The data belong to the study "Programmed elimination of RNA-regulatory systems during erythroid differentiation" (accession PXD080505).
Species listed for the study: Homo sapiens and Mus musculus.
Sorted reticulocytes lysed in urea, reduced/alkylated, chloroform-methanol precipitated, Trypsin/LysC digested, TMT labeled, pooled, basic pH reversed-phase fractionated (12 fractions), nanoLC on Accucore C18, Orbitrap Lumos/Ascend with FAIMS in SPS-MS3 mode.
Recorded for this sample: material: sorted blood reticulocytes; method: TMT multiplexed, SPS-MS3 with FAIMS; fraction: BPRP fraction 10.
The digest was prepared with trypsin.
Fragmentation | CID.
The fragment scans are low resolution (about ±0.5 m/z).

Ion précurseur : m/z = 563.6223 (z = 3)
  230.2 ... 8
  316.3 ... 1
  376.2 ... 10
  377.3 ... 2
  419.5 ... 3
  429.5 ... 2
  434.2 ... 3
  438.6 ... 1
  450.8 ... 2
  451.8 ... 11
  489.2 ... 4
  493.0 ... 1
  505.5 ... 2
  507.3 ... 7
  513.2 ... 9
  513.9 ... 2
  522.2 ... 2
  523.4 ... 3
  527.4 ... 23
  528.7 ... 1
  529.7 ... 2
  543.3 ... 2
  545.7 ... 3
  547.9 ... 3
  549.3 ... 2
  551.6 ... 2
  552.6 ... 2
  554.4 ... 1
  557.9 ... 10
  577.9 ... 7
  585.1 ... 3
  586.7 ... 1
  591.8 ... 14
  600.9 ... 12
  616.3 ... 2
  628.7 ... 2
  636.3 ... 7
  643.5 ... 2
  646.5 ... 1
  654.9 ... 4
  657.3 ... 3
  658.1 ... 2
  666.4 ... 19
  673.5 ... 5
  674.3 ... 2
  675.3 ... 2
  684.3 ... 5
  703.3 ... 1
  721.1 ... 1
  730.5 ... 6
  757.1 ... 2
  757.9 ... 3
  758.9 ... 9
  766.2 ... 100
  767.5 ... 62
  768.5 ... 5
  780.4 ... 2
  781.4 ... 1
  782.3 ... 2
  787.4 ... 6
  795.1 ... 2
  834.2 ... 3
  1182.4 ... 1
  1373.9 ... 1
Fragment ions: {"527.4": "b6++", "591.8": "b7++", "451.8": "b5++", "557.9": "p-H2O+++", "376.2": "y1", "636.3": "y3", "507.3": "y2", "787.4": "y4", "673.5": "y8++", "489.2": "y2-H2O", "585.1": "b3", "657.3": "b8++", "377.3": "y1 isotope"}
Peptide call: [+229.1629]-NLQMWEEMK[+229.1629] and a sodium ion in place of a proton (+21.982 Da), position not fixed by the fragments (prob. 40%)